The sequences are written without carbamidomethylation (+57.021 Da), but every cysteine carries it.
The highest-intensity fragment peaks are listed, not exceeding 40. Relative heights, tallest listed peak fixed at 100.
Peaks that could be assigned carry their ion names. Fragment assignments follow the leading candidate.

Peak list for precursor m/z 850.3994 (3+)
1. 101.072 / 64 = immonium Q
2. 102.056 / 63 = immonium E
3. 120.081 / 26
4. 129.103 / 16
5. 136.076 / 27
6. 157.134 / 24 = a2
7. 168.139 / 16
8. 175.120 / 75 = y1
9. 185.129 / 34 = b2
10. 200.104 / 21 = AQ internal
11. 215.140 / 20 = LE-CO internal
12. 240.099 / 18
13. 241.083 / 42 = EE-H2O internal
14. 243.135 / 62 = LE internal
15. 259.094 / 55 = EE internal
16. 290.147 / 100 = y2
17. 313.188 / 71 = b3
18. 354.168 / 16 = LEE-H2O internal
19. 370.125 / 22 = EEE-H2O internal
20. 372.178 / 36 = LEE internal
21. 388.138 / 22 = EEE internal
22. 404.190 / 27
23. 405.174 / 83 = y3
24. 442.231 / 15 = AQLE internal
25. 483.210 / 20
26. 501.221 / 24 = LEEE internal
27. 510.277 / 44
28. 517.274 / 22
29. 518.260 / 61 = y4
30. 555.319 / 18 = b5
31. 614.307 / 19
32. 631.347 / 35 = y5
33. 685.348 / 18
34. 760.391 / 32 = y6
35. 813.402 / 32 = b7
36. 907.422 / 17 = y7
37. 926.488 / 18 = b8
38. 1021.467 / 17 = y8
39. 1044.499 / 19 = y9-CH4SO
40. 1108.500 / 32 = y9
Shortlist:
1. IAQLEEELEEEQSNM[Oxidation]ELLN[Deamidated]DR 98%
Monoisotopic mass: 2548.1487 Da; Species: Homo sapiens; Precursor neutral mass: 2548.176 Da; Stretches of unproven order: I1-A2, L4-E5, E9-Q12

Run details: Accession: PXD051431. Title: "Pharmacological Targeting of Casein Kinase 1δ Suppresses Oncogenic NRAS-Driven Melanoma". Sample species: Homo sapiens. The study asks how oncogenic NRAS Q61 mutants are stabilised in melanoma and identifies CK1δ and the deubiquitinase USP46 as regulators. Tandem affinity purification coupled to mass spectrometry was used to find interactors of FLAG-S-tagged NRAS Q61R and USP46, compared with an empty vector control, in melanoma cells. Recorded for this sample: strain: SK-MEL-103; material: cells; treatment: bait: FLAG-S-NRAS Q61R; extract: tandem affinity purification (anti-FLAG then S-protein). Proteolytic enzyme: trypsin. MS/MS on Q Exactive, fragmentation by HCD.